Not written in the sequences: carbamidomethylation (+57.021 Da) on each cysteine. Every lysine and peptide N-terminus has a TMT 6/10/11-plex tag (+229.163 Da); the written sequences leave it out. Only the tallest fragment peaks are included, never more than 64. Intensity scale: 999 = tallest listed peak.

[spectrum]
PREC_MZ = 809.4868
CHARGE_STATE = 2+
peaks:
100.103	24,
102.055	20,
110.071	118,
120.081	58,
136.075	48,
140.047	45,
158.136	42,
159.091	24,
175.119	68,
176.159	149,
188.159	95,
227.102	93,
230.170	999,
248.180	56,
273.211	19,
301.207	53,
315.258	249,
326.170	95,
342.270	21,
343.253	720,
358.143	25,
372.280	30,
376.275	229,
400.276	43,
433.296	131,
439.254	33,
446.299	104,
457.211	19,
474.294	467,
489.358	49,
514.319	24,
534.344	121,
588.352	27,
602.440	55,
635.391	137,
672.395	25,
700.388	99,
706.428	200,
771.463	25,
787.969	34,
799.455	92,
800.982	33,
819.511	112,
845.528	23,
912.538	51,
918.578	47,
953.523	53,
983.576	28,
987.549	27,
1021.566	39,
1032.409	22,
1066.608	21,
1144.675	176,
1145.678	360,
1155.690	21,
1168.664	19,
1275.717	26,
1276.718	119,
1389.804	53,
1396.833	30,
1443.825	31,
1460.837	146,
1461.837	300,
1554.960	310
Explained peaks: y1 +K (376.28), y2 +G (433.30), y3 +T (534.34), y4 +T (635.39), y5 +A (706.43), y6 +I (819.51), y7 +V (918.58), y9 +PE (1144.68), y10 +M (1275.72), b1 +L (343.25), b2 +M (474.29), b4 +PE (700.39), b5 +V (799.46), b6 +I (912.54), b7 +A (983.58), b8-H2O (1066.61), a1 (315.26), a2 (446.30), a4 (672.40), a5 (771.46), internal PE (227.10), internal PEV (326.17), internal MPE (358.14), internal PEVI (439.25), internal MPEV (457.21), imm E (102.06), intact tag (230.17)
Match: LMPEVIATTGK, probability 0.99
Modified residues: only the fixed ones
Intensity explained: 62%
Backbone bonds with an ion: 9 of 10
From protein: TOG domain-containing protein (NEMVEDRAFT_v1g168356, A7SAH1)
Location: 392-402
Species: Nematostella vectensis
Measured neutral mass: 1616.959 Da
Order not fixed by the main ion series: P3-E4

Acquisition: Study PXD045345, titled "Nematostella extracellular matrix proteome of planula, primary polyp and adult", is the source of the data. This sample is of Nematostella vectensis origin. Sample details: material: decellularized mesoglea (extracellular matrix). Enzyme used for proteolysis: trypsin. Measurements were performed with Q Exactive as the instrument.